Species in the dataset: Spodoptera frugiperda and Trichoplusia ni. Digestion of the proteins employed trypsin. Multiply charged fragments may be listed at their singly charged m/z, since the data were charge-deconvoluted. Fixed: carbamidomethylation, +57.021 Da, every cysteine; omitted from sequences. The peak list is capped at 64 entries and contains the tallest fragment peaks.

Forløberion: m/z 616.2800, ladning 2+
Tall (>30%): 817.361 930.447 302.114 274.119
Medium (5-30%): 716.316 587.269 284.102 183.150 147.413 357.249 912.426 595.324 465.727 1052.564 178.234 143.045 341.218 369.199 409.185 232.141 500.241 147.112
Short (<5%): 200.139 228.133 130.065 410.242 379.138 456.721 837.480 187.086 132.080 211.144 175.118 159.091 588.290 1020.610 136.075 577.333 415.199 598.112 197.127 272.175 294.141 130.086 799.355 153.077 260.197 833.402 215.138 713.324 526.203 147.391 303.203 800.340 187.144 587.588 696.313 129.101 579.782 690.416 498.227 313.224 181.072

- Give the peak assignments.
  175.118 y1
232.141 y2
369.199 y3
500.241 y4
587.269 y5
294.141 y5(2+)
716.316 y6
817.361 y7
409.185 y7(2+)
930.447 y8
465.727 y8(2+)
302.114 b2
415.199 b3
799.355 y7-18
800.340 y7-17
912.426 y8-18
456.721 y8-18(2+)
284.102 b2-18
274.119 a2
187.144 LT-28 internal
197.127 LT-18 internal
215.138 LT internal
159.091 immonium W

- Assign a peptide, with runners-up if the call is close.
  1. DWLTESMHGR, probability 0.99

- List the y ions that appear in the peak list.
  y1, y2, y3, y4, y5, y6, y7 and y8.